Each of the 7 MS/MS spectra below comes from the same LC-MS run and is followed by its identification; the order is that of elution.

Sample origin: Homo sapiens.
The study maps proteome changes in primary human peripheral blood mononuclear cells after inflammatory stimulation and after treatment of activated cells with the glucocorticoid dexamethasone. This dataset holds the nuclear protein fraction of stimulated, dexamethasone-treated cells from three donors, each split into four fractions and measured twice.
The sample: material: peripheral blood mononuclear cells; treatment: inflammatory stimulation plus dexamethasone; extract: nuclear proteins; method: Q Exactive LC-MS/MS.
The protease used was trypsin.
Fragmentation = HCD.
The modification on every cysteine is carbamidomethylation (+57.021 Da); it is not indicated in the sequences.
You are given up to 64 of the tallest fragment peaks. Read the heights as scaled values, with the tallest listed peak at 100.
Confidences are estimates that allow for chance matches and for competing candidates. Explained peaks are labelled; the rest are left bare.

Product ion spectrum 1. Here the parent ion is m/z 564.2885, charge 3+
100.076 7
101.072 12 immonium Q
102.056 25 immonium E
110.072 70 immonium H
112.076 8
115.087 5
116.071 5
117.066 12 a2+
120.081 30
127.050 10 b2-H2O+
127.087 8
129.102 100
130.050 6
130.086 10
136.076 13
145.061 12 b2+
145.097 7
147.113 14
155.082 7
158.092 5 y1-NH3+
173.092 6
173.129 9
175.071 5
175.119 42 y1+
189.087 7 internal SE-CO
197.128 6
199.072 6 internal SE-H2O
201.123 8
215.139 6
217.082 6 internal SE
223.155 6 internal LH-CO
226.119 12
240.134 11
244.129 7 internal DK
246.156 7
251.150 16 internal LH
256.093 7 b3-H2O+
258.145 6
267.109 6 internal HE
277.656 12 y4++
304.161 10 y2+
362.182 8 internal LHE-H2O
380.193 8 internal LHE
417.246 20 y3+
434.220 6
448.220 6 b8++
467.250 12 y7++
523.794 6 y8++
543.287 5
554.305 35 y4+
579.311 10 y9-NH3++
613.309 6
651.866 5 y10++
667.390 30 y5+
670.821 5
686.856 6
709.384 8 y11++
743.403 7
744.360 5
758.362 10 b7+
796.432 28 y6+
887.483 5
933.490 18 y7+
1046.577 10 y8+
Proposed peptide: GSEDKQLHELHLER (99%)

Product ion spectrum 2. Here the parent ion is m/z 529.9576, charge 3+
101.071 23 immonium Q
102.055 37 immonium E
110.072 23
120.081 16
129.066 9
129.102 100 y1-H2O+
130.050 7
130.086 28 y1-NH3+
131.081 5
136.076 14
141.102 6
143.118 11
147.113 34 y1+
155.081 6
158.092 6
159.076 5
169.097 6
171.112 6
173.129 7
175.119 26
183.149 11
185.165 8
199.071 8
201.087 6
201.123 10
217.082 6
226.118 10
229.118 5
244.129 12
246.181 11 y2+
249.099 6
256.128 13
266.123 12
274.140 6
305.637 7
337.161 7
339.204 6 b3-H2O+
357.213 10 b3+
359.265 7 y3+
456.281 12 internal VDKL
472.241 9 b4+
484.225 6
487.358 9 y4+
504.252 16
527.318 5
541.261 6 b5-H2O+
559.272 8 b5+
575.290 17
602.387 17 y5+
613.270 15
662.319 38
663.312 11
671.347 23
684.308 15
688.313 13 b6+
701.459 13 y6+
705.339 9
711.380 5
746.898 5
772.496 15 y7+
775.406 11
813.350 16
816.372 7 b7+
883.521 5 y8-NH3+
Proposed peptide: KVEDSEQAVDKLVK (99%)

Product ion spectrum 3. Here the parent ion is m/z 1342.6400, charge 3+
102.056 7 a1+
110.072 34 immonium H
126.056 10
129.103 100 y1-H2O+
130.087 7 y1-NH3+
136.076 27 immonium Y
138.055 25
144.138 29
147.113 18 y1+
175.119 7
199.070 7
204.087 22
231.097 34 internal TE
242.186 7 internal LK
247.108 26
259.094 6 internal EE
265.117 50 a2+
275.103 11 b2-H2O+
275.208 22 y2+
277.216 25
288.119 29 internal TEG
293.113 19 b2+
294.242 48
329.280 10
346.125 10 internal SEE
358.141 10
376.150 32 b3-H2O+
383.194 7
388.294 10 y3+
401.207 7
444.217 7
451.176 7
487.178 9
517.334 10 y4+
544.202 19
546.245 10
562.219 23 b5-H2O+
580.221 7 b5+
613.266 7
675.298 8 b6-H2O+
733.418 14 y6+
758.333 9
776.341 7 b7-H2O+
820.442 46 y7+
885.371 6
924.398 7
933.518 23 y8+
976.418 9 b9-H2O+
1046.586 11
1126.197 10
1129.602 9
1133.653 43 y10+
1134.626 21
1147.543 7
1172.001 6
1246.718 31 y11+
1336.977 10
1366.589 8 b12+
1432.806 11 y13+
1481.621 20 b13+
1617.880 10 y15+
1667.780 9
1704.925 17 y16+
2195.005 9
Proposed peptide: EYTEGLTEAKEDDDGDHSSLQSGQSVISLLSSEELKK at M+1 (85%)

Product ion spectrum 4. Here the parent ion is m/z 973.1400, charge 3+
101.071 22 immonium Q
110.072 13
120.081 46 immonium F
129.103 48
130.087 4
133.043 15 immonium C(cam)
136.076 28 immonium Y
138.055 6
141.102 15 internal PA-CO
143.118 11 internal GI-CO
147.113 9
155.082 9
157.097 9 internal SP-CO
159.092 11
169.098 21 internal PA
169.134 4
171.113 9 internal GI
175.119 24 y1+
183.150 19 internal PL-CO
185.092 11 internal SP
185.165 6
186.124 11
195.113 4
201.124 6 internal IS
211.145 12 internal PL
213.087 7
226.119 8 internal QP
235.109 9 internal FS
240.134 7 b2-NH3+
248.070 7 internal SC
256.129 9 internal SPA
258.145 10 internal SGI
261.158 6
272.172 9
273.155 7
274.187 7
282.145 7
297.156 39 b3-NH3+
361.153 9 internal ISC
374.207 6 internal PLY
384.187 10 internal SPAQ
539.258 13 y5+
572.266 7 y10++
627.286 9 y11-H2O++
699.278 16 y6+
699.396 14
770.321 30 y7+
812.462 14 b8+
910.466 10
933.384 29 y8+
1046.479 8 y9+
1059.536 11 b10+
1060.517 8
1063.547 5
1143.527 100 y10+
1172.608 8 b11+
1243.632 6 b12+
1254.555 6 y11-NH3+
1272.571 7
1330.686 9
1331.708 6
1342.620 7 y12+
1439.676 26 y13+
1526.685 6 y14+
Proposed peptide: KQGQSGIISCIAFSPAQPLYACGSYGR at M+1 (90%)

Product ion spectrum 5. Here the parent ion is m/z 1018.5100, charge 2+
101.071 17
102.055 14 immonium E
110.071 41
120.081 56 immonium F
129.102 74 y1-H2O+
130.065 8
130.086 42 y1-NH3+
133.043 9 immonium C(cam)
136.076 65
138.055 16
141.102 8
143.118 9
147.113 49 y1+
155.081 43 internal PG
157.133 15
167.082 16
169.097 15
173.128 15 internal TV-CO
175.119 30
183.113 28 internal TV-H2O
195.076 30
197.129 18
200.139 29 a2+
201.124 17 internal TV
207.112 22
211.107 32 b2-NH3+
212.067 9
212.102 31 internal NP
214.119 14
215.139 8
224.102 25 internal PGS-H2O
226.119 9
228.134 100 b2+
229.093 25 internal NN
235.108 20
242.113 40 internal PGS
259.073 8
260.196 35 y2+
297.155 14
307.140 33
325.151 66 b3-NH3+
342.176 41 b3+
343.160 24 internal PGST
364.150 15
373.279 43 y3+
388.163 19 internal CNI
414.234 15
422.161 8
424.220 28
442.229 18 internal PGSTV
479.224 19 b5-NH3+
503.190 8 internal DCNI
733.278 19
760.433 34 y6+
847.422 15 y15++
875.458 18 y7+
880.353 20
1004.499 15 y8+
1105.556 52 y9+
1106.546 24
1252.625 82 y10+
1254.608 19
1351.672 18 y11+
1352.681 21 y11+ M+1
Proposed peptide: LNNPGSTVFTEDCNILLK at M+1 (85%)

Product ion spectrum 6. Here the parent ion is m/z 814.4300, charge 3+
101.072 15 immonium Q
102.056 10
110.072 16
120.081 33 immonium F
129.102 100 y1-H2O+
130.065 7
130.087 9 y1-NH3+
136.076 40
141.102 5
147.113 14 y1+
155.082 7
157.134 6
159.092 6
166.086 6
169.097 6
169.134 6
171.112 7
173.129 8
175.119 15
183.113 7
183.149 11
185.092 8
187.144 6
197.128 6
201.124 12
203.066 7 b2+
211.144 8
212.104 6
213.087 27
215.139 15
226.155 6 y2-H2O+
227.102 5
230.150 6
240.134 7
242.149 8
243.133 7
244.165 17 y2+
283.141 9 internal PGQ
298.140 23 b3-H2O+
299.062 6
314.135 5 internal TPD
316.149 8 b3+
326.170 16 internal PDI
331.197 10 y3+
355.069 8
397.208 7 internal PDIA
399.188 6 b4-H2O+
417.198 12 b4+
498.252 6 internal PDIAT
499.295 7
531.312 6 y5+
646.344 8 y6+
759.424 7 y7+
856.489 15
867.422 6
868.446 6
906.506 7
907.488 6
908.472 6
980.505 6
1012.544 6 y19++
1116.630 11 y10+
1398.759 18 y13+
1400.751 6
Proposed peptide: DSITPDIATKPGQPLFLDSISPK at M+1 (85%) or DSITPDIATKPGQ[Deamidated]PLFLDSISPK (5%)

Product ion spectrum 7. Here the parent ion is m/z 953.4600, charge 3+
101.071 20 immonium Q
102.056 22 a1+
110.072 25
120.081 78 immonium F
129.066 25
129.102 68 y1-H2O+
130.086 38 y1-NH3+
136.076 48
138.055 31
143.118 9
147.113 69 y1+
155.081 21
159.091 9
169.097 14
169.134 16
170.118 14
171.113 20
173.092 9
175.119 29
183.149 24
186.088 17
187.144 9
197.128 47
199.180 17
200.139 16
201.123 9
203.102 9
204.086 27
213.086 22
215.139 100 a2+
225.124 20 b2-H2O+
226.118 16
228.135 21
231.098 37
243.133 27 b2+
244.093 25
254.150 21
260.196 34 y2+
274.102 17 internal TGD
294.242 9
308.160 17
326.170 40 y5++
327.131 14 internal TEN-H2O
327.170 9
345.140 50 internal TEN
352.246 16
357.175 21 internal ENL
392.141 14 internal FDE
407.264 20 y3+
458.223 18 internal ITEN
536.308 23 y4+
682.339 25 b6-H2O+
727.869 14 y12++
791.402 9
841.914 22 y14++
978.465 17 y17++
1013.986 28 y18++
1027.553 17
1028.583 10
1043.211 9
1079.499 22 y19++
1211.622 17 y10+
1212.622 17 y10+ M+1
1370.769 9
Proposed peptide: EITENLMATGDLDQDGRISFDEFIK at M+1 (90%)